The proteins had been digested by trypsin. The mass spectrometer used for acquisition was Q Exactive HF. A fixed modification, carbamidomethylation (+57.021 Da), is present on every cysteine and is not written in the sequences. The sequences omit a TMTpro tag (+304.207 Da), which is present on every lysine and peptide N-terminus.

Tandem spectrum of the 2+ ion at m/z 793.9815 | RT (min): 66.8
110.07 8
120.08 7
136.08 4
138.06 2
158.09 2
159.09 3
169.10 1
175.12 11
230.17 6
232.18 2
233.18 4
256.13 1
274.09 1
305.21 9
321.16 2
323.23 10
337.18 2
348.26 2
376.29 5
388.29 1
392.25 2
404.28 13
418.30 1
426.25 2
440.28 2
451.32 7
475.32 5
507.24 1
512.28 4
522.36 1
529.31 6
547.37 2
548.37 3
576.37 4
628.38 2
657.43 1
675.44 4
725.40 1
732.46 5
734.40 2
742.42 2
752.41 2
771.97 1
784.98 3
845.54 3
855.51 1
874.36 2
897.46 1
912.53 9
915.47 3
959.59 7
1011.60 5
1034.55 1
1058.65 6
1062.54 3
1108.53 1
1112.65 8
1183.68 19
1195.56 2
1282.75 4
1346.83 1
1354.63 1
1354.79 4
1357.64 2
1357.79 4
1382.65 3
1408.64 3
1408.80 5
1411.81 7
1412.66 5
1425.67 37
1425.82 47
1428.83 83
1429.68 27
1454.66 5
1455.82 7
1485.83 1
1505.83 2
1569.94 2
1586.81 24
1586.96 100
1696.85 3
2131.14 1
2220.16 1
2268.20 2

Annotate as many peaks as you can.
175.12 y1+ | 529.31 y5+ | 628.38 y6+ | 742.42 y7+ | 855.51 y8+ | 912.53 y9+ | 1011.60 y10+ | 1112.65 y11+ | 1183.68 y12+ | 404.28 b1+ | 475.32 b2+ | 576.37 b3+ | 675.44 b4+ | 732.46 b5+ | 845.54 b6+ | 959.59 b7+ | 1058.65 b8+ | 158.09 y1-NH3+ | 512.28 y5-NH3+ | 725.40 y7-NH3+ | 657.43 b4-H2O+ | 376.29 a1+ | 548.37 a3+ | 784.98 p-H2O++ | 1586.96 p+ | 256.13 internal PAS | 305.21 cleaved tag

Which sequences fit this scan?
#1 VATVGLNVPASVR - 0.99

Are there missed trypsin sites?
Zero.

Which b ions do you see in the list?
b1, b2, b3, b4, b5, b6, b7 and b8.

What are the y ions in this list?
y1, y5, y6, y7, y8, y9, y10, y11 and y12.